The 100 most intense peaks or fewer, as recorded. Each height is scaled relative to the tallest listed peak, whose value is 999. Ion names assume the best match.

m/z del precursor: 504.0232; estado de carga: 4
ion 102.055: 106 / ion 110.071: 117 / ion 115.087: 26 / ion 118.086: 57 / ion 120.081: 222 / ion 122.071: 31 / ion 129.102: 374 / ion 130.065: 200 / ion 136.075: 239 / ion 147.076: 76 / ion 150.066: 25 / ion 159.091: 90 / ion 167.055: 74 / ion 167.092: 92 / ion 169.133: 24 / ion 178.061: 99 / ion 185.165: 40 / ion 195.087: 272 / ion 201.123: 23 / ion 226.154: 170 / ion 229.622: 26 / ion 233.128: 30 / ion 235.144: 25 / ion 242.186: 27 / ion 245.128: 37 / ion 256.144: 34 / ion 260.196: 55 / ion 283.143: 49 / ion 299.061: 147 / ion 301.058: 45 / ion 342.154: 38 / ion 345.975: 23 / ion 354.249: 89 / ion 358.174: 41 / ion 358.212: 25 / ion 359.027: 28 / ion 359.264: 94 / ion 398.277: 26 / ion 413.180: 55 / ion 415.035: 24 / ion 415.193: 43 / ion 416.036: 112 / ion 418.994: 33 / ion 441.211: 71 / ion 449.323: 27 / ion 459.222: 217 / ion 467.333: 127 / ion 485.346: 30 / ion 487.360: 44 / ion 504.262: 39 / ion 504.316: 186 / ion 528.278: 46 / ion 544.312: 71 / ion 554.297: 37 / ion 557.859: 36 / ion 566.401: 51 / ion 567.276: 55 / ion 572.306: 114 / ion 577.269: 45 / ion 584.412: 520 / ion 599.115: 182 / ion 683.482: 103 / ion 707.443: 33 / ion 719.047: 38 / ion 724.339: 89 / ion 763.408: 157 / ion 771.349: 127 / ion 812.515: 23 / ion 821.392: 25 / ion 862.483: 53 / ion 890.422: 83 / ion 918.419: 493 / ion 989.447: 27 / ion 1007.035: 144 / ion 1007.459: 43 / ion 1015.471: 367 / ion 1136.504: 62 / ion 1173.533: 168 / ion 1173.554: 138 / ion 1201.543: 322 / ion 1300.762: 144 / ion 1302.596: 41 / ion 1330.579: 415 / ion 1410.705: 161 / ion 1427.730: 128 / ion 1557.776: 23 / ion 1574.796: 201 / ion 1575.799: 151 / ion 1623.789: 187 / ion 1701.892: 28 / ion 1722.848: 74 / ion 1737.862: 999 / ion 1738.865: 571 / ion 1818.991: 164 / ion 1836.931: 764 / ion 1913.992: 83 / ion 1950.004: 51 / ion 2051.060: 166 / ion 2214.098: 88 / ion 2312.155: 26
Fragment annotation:
118.09: y1 +V
359.26: y3 +KL
487.36: y4 +K
584.41: y5 +P
683.48: y6 +V
812.52: y7 +E
1818.99: y15
195.09: b2 +GH
342.15: b3 +F
771.35: b7
918.42: b8 +F
1015.47: b9 +P
1201.54: b10 +W
1330.58: b11 +E
167.09: a2
890.42: a8
1173.55: a10
1302.60: a11
1007.04: precursor^2+
354.25: internal PKK
413.18: internal PWE
467.33: internal PKKL
102.06: imm E
110.07: imm H
120.08: imm F
159.09: imm W
Plausible peptides:
#1 GHFGRSEFPWEVPKKLV (99%)
Modifications: none
Error: +0.2 ppm
Matched intensity: 35%
Backbone bonds with an ion: 11 of 16
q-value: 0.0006
Species: Mus musculus
Order not shown by the fragments: G1-H2, G4-E7, K15-L16

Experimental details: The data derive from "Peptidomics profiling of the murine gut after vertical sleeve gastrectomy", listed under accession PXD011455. The sample was taken from Mus musculus. The study asks whether raised plasma GLP-1 and PYY after bariatric surgery come from changes in gut hormone production. Peptides were profiled in stomach, intestinal regions and pancreas of mice after vertical sleeve gastrectomy or sham surgery. Sample details: extract: 80% acetonitrile supernatant, HLB solid phase extraction, reduced and alkylated peptides. The peptides went into the measurement without being digested by a protease. MS instrument: Q Exactive.